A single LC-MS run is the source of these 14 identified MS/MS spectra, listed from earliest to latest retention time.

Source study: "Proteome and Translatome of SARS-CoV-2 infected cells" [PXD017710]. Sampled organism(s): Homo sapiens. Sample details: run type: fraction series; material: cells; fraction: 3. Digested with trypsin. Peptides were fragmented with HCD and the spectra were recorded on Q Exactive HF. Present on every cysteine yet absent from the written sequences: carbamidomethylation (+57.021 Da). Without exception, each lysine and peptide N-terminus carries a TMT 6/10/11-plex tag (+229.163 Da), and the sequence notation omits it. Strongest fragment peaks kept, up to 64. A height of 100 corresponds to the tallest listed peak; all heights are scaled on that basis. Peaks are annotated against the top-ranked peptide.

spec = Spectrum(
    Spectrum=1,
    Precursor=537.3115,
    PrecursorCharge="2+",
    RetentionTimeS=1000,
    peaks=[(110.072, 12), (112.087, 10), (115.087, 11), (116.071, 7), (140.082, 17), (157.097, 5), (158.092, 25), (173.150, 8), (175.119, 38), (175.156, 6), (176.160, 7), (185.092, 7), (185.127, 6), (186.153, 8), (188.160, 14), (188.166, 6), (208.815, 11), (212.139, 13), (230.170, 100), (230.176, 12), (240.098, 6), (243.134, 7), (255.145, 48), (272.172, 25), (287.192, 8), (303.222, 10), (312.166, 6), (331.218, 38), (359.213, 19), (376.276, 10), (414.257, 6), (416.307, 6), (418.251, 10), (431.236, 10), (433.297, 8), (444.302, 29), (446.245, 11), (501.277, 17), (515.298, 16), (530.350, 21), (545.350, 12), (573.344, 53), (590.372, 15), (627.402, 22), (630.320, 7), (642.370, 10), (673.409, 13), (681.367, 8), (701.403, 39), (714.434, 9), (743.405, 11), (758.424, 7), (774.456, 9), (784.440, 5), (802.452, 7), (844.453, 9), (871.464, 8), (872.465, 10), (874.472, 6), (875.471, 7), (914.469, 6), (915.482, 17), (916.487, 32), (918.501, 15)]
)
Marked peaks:
imm. R-NH3 112.087
y1-NH3 158.092
y1 175.119
intact tag 230.170
y2-NH3 255.145
y2 272.172
a1 303.222
b1 331.218
a2 416.307
b2 444.302
y4 501.277
a3 545.350
b3 573.344
y5 630.320
a4 673.409
b4 701.403
y6 743.405
a5 774.456
b5-H2O 784.440
b5 802.452
Candidates, best first:
  TLEQTPR, very strong, 99%
Cleavages seen: 6 of 6
Protein match: Nucleoside diphosphate phosphatase ENTPD5 (ENTPD5, O75356)
Residues the ladder does not order: none

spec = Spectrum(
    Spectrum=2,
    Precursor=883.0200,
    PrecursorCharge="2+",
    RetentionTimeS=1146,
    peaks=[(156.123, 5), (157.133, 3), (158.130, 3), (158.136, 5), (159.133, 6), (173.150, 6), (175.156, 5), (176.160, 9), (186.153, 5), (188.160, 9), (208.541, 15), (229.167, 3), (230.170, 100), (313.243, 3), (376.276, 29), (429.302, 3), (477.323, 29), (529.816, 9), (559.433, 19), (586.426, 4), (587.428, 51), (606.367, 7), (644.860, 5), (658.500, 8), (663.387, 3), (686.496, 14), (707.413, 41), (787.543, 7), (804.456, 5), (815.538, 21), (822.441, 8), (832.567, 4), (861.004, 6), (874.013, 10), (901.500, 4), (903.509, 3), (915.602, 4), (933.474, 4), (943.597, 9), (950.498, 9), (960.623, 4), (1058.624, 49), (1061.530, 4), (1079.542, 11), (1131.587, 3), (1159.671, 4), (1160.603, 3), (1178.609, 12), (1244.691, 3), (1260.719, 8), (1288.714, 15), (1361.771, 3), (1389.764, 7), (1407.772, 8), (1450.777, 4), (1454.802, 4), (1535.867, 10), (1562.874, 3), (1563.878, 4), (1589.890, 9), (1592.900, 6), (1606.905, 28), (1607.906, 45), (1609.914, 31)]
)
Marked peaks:
intact tag 230.170
y1 376.276
y2 477.323
b5++ 529.816
a1 559.433
b1 587.428
y3 606.367
b7++ 644.860
a2 658.500
b2 686.496
y4 707.413
a3 787.543
b3 815.538
y5 822.441
p-H2O++ 874.013
a4 915.602
y6-NH3 933.474
b4 943.597
y6 950.498
b5 1058.624
y7-H2O 1061.530
y7 1079.542
b6 1159.671
y8-H2O 1160.603
y8 1178.609
a7 1260.719
b7 1288.714
a8 1361.771
b8 1389.764
Candidates, best first:
  KVEQDTETK, very strong, 99%
Cleavages seen: 8 of 8
Protein match: Insulin-like growth factor 2 mRNA-binding protein 1 (IGF2BP1, Q9NZI8)
Residues the ladder does not order: none

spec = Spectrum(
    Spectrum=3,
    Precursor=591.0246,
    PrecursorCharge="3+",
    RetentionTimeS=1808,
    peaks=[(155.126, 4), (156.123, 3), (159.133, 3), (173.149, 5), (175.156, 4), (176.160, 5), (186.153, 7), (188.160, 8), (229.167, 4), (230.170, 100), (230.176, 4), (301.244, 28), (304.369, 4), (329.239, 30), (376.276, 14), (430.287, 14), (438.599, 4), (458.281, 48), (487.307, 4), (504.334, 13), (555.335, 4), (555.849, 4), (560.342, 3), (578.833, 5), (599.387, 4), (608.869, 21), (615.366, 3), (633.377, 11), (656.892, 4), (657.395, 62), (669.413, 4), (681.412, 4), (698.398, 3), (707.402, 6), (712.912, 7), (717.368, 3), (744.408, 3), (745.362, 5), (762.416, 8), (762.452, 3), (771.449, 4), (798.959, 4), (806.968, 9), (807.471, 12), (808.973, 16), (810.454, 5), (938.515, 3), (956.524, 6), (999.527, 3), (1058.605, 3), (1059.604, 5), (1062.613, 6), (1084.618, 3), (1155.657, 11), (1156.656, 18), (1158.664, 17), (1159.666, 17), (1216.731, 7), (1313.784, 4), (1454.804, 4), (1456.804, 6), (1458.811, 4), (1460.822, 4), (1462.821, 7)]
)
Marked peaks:
intact tag 230.170
a1 301.244
b1 329.239
y1 376.276
a2 430.287
y7+++ 438.599
b2 458.281
y2-NH3 487.307
y2 504.334
b3 555.335
y5++ 560.342
y6++ 608.869
y3-H2O 615.366
y3 633.377
y7++ 657.395
internal-EPPK 681.412
b8++ 698.398
y8-H2O++ 712.912
y4-H2O 744.408
y4 762.416
internal-PPKEE 810.454
internal-PPKEEQ 938.515
y6 1216.731
y7 1313.784
Candidates, best first:
  VEPPKEEQK, very strong, 99%
Cleavages seen: 8 of 8
Protein match: Heat shock 70 kDa protein 4 (HSPA4, P34932)
Residues the ladder does not order: none

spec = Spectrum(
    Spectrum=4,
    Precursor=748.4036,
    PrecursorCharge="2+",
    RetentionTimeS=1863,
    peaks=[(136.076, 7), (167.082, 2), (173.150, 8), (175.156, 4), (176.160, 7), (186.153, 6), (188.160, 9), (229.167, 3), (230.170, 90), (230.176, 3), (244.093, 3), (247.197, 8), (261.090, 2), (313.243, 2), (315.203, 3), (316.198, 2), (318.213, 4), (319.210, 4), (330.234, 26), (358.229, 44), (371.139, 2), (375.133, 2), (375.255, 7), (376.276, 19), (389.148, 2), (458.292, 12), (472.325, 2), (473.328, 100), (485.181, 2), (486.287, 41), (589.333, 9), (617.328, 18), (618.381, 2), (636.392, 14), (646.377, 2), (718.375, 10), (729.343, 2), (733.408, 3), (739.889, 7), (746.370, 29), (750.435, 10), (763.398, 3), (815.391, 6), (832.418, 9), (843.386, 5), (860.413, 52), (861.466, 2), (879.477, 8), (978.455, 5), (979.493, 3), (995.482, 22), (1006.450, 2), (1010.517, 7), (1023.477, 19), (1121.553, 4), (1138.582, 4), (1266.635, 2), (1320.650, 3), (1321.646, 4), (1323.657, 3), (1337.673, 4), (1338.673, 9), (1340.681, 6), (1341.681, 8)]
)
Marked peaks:
imm. Y 136.076
intact tag 230.170
internal-EN 244.093
internal-ME 261.090
a1 330.234
b1 358.229
internal-QME-H2O 371.139
internal-MEN 375.133
y1 376.276
internal-QME 389.148
a2 458.292
y2 473.328
b2 486.287
a3 589.333
b3 617.328
y3-H2O 618.381
y3 636.392
a4 718.375
b4-NH3 729.343
y4-NH3 733.408
p-NH3++ 739.889
b4 746.370
y4 750.435
a5 832.418
b5-NH3 843.386
b5 860.413
y5-H2O 861.466
y5 879.477
a6 995.482
b6-NH3 1006.450
y6 1010.517
b6 1023.477
y7-NH3 1121.553
y7 1138.582
Candidates, best first:
  QQMENYPK, very strong, 99%
Cleavages seen: 7 of 7
Protein match: CD63 antigen (CD63, P08962)
Residues the ladder does not order: none

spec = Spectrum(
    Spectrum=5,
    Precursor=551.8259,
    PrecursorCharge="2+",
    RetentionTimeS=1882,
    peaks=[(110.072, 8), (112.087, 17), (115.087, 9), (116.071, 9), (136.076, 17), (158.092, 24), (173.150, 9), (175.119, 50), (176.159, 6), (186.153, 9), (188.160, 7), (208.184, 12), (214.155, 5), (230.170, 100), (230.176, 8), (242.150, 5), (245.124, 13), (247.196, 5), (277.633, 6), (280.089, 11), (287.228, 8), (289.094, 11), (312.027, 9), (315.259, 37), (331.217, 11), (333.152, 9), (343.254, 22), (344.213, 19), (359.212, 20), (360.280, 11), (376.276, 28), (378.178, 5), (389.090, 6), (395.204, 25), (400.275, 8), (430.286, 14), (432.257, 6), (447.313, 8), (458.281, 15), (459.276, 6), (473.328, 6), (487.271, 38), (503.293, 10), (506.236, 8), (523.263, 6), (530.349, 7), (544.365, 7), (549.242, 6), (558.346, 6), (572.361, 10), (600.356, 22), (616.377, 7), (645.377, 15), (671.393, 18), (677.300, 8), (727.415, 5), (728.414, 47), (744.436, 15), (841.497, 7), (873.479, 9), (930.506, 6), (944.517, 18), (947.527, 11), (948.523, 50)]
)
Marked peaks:
imm. R-NH3 112.087
y1-NH3 158.092
y1 175.119
intact tag 230.170
internal-IAG 242.150
y2-NH3 245.124
a1 331.217
b1 359.212
y4 432.257
a2 459.276
b2 487.271
y5 503.293
a3 572.361
b3 600.356
y6 616.377
b4 671.393
y7-NH3 727.415
b5 728.414
y7 744.436
b6 841.497
Candidates, best first:
  EQIAGLSR, very strong, 99%
Cleavages seen: 7 of 7
Protein match: Dystroglycan 1 (DAG1, Q14118)
Residues the ladder does not order: none

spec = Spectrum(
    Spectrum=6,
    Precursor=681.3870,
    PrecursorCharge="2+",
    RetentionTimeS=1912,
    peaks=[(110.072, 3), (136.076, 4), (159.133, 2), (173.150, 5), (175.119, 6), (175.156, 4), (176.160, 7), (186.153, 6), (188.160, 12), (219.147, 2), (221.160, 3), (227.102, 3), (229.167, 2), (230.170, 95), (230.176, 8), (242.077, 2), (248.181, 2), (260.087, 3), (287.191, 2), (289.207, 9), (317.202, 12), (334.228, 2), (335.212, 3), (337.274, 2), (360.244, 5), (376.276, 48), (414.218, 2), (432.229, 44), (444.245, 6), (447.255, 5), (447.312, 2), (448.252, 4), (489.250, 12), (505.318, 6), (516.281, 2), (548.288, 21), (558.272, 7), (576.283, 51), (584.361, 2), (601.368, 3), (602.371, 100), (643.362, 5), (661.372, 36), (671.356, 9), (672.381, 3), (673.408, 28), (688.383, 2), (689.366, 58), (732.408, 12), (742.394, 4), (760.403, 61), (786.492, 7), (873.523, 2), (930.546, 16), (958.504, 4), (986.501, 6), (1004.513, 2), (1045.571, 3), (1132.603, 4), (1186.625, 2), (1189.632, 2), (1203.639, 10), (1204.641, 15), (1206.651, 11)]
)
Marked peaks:
internal-PE 227.102
intact tag 230.170
internal-DGS-H2O 242.077
internal-DGS 260.087
a1 289.207
b1 317.202
y1 376.276
b2-H2O 414.218
b2 432.229
b3 489.250
y2 505.318
a4 548.288
b4-H2O 558.272
b4 576.283
y3-H2O 584.361
y3 602.371
a5 661.372
b5-H2O 671.356
p-H2O++ 672.381
y4 673.408
b5 689.366
a6 732.408
b6-H2O 742.394
b6 760.403
y5 786.492
y6 873.523
y7 930.546
a8 958.504
b8 986.501
y8 1045.571
Candidates, best first:
  SDGSLAPEK, very strong, 99%
Cleavages seen: 8 of 8
Protein match: N-acetylgalactosamine kinase (GALK2, Q01415)
Residues the ladder does not order: none

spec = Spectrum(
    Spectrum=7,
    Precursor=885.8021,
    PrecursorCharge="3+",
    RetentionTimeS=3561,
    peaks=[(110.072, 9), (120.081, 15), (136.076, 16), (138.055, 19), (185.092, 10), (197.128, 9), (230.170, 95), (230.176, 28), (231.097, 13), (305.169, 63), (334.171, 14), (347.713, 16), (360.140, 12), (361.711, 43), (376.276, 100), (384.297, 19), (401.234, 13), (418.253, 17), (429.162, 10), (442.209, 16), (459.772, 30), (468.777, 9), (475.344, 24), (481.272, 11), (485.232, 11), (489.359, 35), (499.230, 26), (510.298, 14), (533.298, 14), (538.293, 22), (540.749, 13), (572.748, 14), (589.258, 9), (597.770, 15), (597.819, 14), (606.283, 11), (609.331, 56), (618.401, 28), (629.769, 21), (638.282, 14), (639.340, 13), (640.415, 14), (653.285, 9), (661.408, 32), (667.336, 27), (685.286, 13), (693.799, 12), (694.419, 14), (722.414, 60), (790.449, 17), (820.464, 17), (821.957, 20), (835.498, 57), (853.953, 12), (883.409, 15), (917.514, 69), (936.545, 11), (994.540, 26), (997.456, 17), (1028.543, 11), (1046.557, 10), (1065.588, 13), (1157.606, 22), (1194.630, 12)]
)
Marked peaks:
imm. H 110.072
internal-PS 185.092
intact tag 230.170
internal-TE 231.097
b3++ 305.169
internal-TEE 360.140
b4++ 361.711
y1 376.276
b5++ 418.253
internal-EPSD 429.162
b6-H2O++ 459.772
b6++ 468.777
b2 481.272
y2 489.359
b7++ 533.298
b8++ 597.819
b3 609.331
y3 618.401
b9-H2O++ 639.340
a4 694.419
b4 722.414
y5 820.464
b5 835.498
y6 917.514
b6 936.545
y7-H2O 1028.543
y7 1046.557
b7 1065.588
b8 1194.630
Candidates, best first:
  HNQIITEETGSAVEPSDEIK, very strong, 99%
Cleavages seen: 13 of 19
Protein match: DENN domain-containing protein 4C (DENND4C, Q5VZ89)
Residues the ladder does not order: H1-N2, T9-V13, S16-D17

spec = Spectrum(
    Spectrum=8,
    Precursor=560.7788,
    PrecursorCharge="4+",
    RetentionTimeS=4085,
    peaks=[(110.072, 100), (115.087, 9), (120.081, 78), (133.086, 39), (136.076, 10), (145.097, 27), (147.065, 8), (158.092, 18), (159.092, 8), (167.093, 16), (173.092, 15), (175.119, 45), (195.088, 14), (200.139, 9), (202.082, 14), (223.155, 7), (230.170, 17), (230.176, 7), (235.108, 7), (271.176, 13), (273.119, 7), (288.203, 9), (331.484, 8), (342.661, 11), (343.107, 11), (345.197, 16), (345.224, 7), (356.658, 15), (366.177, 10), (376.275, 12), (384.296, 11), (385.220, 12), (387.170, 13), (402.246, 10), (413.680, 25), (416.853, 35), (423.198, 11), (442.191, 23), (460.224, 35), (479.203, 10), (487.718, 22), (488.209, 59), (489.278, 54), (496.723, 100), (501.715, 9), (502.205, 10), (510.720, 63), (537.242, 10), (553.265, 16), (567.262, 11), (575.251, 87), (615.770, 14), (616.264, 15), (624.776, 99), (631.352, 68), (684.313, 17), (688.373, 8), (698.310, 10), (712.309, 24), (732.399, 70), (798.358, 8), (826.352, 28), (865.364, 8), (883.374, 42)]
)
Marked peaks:
imm. H 110.072
imm. F 120.081
internal-TA-CO 145.097
y1-NH3 158.092
internal-GH-CO 167.093
internal-TA 173.092
y1 175.119
internal-GH 195.088
internal-SN 202.082
intact tag 230.170
y2-NH3 271.176
internal-ASN 273.119
y2 288.203
b1 345.197
b4++ 356.658
internal-HID 366.177
y3-NH3 385.220
y3 402.246
b5++ 413.680
b9+++ 416.853
internal-GHID 423.198
b6++ 442.191
b2 460.224
y4 489.278
b7-H2O++ 501.715
b7-NH3++ 502.205
b7++ 510.720
b8++ 567.262
b3 575.251
b9-H2O++ 615.770
b9-NH3++ 616.264
b9++ 624.776
y6 631.352
a4 684.313
b10++ 698.310
b4 712.309
y7 732.399
a5 798.358
b5 826.352
b6-H2O 865.364
b6 883.374
Candidates, best first:
  DDDHNGHIDFITAASNLR, very strong, 99%
Cleavages seen: 16 of 17
Protein match: Ubiquitin-like modifier-activating enzyme 6 (UBA6, A0AVT1)
Residues the ladder does not order: none

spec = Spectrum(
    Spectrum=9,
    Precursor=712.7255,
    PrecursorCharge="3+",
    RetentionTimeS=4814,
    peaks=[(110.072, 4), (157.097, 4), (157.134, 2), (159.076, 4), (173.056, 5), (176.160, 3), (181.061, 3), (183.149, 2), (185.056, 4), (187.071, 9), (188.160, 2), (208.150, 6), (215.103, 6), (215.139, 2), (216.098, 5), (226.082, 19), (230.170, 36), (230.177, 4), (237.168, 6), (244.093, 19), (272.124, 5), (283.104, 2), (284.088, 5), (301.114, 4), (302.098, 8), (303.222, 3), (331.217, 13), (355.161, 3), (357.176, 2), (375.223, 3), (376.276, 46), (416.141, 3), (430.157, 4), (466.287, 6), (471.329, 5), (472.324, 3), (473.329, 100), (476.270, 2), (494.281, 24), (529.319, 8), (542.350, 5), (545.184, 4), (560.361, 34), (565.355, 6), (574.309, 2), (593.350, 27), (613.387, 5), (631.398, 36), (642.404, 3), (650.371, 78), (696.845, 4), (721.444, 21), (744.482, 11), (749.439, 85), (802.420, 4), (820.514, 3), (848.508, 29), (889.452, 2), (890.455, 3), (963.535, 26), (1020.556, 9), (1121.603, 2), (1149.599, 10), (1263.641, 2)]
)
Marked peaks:
internal-VG 157.097
internal-AS 159.076
internal-DG 173.056
internal-GE 187.071
internal-VD 215.103
internal-EN-CO 216.098
internal-EN-H2O 226.082
intact tag 230.170
y2++ 237.168
internal-EN 244.093
internal-VDG 272.124
internal-GEN-H2O 283.104
internal-DGE-H2O 284.088
internal-GEN 301.114
internal-DGE 302.098
a1 303.222
b1 331.217
internal-NEL 357.176
y1 376.276
internal-DGEN 416.141
internal-GENE 430.157
a2 466.287
y2 473.329
b2-H2O 476.270
b2 494.281
y3-H2O 542.350
y3 560.361
a3 565.355
b3 593.350
y4-H2O 613.387
y4 631.398
b4 650.371
a5 721.444
y5 744.482
b5 749.439
a6 820.514
b6 848.508
b7 963.535
b8 1020.556
a9 1121.603
b9 1149.599
b10 1263.641
Candidates, best first:
  TYVGVVDGENELASPK, very strong, 99%
Cleavages seen: 15 of 15
Protein match: Villin-1 (VIL1, P09327)
Residues the ladder does not order: none

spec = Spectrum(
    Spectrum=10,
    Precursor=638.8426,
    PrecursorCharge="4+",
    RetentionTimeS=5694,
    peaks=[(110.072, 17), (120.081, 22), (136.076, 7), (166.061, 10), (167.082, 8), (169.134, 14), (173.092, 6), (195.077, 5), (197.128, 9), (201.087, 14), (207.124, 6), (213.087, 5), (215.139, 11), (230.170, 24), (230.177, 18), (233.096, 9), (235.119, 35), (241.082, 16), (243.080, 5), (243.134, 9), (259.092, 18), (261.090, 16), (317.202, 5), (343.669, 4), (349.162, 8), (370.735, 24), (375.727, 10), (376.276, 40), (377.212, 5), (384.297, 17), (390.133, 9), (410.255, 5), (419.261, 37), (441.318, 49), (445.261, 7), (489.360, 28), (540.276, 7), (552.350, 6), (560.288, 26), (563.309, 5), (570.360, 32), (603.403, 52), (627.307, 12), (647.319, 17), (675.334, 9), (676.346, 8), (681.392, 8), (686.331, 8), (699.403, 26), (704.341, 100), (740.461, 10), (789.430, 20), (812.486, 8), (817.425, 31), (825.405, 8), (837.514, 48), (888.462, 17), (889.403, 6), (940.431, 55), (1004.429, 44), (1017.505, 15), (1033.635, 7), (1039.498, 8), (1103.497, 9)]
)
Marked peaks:
imm. H 110.072
internal-PV-CO 169.134
internal-AE-CO 173.092
internal-PV 197.128
internal-AE 201.087
internal-PH-CO 207.124
internal-EL-CO 215.139
intact tag 230.170
internal-EM-CO 233.096
internal-PH 235.119
internal-EE-H2O 241.082
internal-EM-H2O 243.080
internal-EL 243.134
internal-EE 259.092
internal-EM 261.090
b1 317.202
internal-PHN 349.162
y4++ 370.735
y1 376.276
internal-EME 390.133
y5++ 419.261
b2 445.261
y2 489.360
b3 560.288
y3 603.403
b4 647.319
a5 676.346
b5-H2O 686.331
b5 704.341
y4 740.461
a6 789.430
b6 817.425
y5 837.514
b7 888.462
b8 1017.505
y7 1033.635
Candidates, best first:
  SQDSGIAEMEELPVPHNIK, very strong, 99%
Cleavages seen: 14 of 18
Protein match: Phytanoyl-CoA hydroxylase-interacting protein-like (PHYHIPL, Q96FC7)
Residues the ladder does not order: M9-L12, P13-V14

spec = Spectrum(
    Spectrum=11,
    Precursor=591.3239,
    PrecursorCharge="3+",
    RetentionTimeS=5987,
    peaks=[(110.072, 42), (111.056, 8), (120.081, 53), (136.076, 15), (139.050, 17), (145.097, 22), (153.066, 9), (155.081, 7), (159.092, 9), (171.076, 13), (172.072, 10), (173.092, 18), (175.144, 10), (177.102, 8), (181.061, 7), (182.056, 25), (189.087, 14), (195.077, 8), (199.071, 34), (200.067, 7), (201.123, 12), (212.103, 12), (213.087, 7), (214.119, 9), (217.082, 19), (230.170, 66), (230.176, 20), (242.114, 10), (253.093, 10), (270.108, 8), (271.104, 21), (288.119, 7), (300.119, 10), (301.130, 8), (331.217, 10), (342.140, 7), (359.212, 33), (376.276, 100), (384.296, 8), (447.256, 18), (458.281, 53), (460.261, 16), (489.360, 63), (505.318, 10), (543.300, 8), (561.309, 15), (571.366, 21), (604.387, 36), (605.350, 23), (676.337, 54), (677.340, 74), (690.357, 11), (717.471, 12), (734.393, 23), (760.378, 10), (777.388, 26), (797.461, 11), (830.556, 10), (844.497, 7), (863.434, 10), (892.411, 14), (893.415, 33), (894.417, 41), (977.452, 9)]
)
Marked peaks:
imm. F 120.081
intact tag 230.170
internal-ETG-H2O 270.108
internal-ETG 288.119
a1 331.217
b1 359.212
y1 376.276
b2 458.281
y2 489.360
y3 604.387
b3 605.350
b4 734.393
b5 863.434
Candidates, best first:
  EVFEETGFDIK, very strong, 99%
Cleavages seen: 8 of 10
Protein match: m7GpppN-mRNA hydrolase (DCP2, Q8IU60)
Residues the ladder does not order: T6-F8

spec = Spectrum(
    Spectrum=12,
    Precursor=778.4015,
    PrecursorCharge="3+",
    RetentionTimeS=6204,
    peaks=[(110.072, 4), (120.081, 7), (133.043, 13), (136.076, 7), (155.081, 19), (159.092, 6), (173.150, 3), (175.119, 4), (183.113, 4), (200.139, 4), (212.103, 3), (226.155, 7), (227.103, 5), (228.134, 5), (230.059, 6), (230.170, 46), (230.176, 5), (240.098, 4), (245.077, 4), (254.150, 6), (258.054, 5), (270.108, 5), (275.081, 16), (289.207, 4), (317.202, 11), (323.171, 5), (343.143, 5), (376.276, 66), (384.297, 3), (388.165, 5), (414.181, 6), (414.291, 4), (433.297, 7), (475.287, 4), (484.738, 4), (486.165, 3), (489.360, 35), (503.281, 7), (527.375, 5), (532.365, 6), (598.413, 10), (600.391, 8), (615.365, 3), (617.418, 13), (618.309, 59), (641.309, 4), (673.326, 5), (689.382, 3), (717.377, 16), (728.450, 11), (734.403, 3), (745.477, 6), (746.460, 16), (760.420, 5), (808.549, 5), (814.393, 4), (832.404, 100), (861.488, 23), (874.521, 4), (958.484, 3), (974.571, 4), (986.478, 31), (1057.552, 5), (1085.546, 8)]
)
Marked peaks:
imm. C(cam) 133.043
internal-PG 155.081
imm. W 159.092
internal-NL-CO 200.139
internal-NL 228.134
intact tag 230.170
internal-DE 245.077
internal-PGV 254.150
internal-DPG 270.108
internal-CN 275.081
a1 289.207
b1 317.202
y1 376.276
internal-CNL 388.165
internal-PGVC 414.181
a2 475.287
y2 489.360
b2 503.281
y3-NH3 600.391
y3 617.418
b3 618.309
internal-PGVCNL 641.309
a4 689.382
b4 717.377
y4-H2O 728.450
y4 746.460
b5-H2O 814.393
b5 832.404
y5 861.488
a7 958.484
y6 974.571
b7 986.478
a8 1057.552
b8 1085.546
Candidates, best first:
  SWDVDPGVCNLDEQLK, very strong, 99%
Cleavages seen: 13 of 15
Protein match: Microtubule-associated protein 1S (MAP1S, Q66K74)
Residues the ladder does not order: P6-G7, C9-N10

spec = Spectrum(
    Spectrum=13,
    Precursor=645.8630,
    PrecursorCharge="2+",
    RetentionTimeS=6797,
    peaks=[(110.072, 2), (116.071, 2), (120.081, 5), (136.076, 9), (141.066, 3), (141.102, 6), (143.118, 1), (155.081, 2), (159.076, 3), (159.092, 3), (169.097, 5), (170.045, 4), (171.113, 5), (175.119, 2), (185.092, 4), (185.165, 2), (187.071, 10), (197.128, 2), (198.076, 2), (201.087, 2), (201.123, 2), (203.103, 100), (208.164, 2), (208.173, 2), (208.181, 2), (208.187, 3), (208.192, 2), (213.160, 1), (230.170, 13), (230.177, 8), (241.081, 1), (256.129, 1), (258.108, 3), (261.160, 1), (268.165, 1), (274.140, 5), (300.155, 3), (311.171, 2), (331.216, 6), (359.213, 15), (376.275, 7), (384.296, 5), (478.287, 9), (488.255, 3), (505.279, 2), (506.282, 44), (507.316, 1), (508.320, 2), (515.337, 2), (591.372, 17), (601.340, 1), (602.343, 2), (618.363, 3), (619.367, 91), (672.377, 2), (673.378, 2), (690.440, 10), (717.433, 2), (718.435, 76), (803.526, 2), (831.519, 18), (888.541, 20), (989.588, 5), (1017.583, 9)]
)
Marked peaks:
imm. F 120.081
internal-AP-CO 141.102
internal-LG-CO 143.118
internal-GE-CO 159.076
internal-AP 169.097
internal-LG 171.113
y2-H2O 185.092
internal-LV-CO 185.165
internal-GE 187.071
internal-EA 201.087
y2 203.103
internal-LV 213.160
intact tag 230.170
y3-H2O 256.129
internal-GEA 258.108
internal-FL 261.160
y3 274.140
internal-LGE 300.155
a1 331.216
b1 359.213
a2 478.287
b2 506.282
a3 591.372
b3 619.367
a4 690.440
b4 718.435
a5 803.526
b5 831.519
b6 888.541
a7 989.588
b7 1017.583
Candidates, best first:
  EFLVLGEAPS, very strong, 99%
Cleavages seen: 8 of 9
Protein match: NCK-interacting protein with SH3 domain (NCKIPSD, Q9NZQ3)
Residues the ladder does not order: P9-S10

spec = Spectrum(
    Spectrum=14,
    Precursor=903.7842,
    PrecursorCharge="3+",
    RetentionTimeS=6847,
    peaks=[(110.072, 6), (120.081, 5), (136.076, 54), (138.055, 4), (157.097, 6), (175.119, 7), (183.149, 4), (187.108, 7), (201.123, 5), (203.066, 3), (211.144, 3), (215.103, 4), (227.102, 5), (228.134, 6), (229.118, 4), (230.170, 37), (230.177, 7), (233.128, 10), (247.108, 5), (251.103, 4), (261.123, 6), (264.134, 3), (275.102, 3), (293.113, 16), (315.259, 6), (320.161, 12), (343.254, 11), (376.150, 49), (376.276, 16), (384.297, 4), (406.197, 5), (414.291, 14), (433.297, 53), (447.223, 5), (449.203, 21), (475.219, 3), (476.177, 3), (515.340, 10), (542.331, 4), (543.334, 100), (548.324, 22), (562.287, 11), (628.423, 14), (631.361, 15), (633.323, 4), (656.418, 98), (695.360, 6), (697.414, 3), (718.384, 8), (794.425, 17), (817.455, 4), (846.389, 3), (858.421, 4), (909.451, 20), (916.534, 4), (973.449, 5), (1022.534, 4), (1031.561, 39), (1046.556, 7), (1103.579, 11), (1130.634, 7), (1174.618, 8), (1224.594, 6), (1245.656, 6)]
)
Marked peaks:
imm. Y 136.076
internal-IP-CO 183.149
internal-DV-CO 187.108
internal-DI-CO 201.123
internal-SD 203.066
internal-IP 211.144
internal-DV 215.103
internal-VQ 228.134
internal-DI 229.118
intact tag 230.170
internal-PY-CO 233.128
internal-YS 251.103
internal-PY 261.123
a1 315.259
b1 343.254
internal-PYD 376.150
y1 376.276
b2 414.291
y2 433.297
internal-PYDV 475.219
a3 515.340
b3 543.334
y3 548.324
a4 628.423
y4-CH4SO 631.361
b4 656.418
y4 695.360
y5-CH4SO 794.425
y5 858.421
y6-CH4SO 909.451
b6 916.534
y6 973.449
y7-CH4SO 1022.534
b7 1031.561
b8 1130.634
y9-CH4SO 1224.594
Candidates, best first:
  LAEIPYDVQYSDIDYM(+15.99)DGK, very strong, 99%
Cleavages seen: 13 of 18
Protein match: Probable maltase-glucoamylase 2 (MGAM2, Q2M2H8)
Residues the ladder does not order: P5-Y6, Q9-I13